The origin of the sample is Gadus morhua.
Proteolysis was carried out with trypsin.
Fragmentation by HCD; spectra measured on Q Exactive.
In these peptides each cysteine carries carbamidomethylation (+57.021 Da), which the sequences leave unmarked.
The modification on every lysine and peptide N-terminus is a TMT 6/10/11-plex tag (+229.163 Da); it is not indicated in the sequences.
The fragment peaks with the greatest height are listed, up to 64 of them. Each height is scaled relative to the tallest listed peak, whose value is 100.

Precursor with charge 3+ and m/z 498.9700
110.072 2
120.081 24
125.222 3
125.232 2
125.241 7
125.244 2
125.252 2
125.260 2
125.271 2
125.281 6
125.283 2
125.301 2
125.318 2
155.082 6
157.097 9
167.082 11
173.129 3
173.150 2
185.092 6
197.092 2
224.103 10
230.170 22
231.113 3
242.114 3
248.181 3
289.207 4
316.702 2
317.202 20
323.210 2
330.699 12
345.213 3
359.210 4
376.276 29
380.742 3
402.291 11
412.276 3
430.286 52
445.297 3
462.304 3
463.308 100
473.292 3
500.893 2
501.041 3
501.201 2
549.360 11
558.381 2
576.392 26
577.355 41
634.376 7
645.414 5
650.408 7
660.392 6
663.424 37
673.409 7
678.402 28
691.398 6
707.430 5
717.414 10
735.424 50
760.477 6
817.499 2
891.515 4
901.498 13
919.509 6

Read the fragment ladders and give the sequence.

The precursor at m/z 498.9700, charge 3+, has a neutral mass of 1493.888 Da.

y-ion series, C-terminus onward, starting at 19.018 (water plus a proton):
y1 376.276: +357.258 = K(+229.16)
y2 463.308: +87.032 = S
y3 576.392: +113.084 = L/I
y4 663.424: +87.032 = S
y5 760.477: +97.053 = P
y6 817.499: +57.022 = G
From the last y ion up to MH+: 677.40 = unidentified residues

From a start of one proton (1.007), the b ions read from the N-terminal end:
b1 317.202: +316.195 = S with the terminal +229.16
b2 430.286: +113.084 = L/I
b3 577.355: +147.069 = F
b4 678.402: +101.047 = T
b5 735.424: +57.022 = G
b7 919.509: +184.085 = a gap (could be P + S, in either order)
From the final b ion to the whole peptide (MH+ minus water): 557.38 = unidentified residues

The matching sequence is SLFTGPSLSK, which has a calculated mass of 1493.886 Da. Caveat: nothing in these steps tells L from I.

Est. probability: 99%
Fragment assignments:
* 463.308 = y2
* 430.286 = b2
* 735.424 = b5
* 577.355 = b3
* 663.424 = y4
* 376.276 = y1
* 678.402 = b4
* 576.392 = y3
* 120.081 = Imm-F
* 230.170 = whole tag
* 317.202 = b1
* 901.498 = b7-H2O
* 549.360 = a3
* 167.082 = internal-PS-H2O
* 402.291 = a2
* 717.414 = b5-H2O
* 224.103 = internal-GPS-H2O
* 157.097 = internal-PS-CO
* 650.408 = a4
* 185.092 = internal-PS
* 155.082 = internal-GP
* 760.477 = y5
* 660.392 = b4-H2O
* 919.509 = b7
* 645.414 = y4-H2O
* 707.430 = a5
* 891.515 = a7
* 289.207 = a1
* 242.114 = internal-GPS
* 412.276 = b2-H2O
* 380.742 = y5^2
* 445.297 = y2-H2O
* 558.381 = y3-H2O
* 817.499 = y6
* 323.210 = y4-H2O^2